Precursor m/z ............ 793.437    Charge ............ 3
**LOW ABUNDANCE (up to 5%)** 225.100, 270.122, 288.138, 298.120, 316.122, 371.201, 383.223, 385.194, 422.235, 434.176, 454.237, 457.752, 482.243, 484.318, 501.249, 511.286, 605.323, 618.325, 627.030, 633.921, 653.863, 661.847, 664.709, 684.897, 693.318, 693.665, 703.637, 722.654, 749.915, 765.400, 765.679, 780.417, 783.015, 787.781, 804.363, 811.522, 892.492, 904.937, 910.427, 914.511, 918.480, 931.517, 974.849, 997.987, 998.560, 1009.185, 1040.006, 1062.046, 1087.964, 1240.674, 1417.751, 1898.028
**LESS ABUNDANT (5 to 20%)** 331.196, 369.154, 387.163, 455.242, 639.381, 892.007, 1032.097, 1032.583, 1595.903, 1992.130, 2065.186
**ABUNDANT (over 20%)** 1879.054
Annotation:
331.196 → y3+
1240.674 → y11+
684.897 → y12++
1595.903 → y14+
1879.054 → y17+
1992.130 → y18+
1032.097 → y19++
387.163 → b3+
998.560 → y9-NH3+
931.517 → y17-NH3++
298.120 → b2-H2O+
369.154 → b3-H2O+
482.243 → b4-H2O+
765.400 → b7-H2O+
288.138 → a2+
511.286 → internal PSVVQ
639.381 → internal PSVVQK
First choice: EWALPSVVQKPQEELSLLPSK
Confidence in the match: good, 90%
Molecular formula: C109H176N26O33; Calculated monoisotopic mass: 2377.2893 Da; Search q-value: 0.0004; Source protein: Spermatogenesis associated 31 subfamily D, member 1D (Spata31d1d, E9Q5W2); Organism: Mus musculus; Precursor neutral mass: 2377.289 Da

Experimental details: Sample source (organism): Mus musculus. Experimental condition: material: sperm from caudal epididymis; time: 8 weeks old; multiplexed genotypes: Tmem232 knockout and wild type. For digestion, trypsin was used. MS instrument: timsTOF Pro. The software merged each recognised isotope cluster into one peak at charge 1.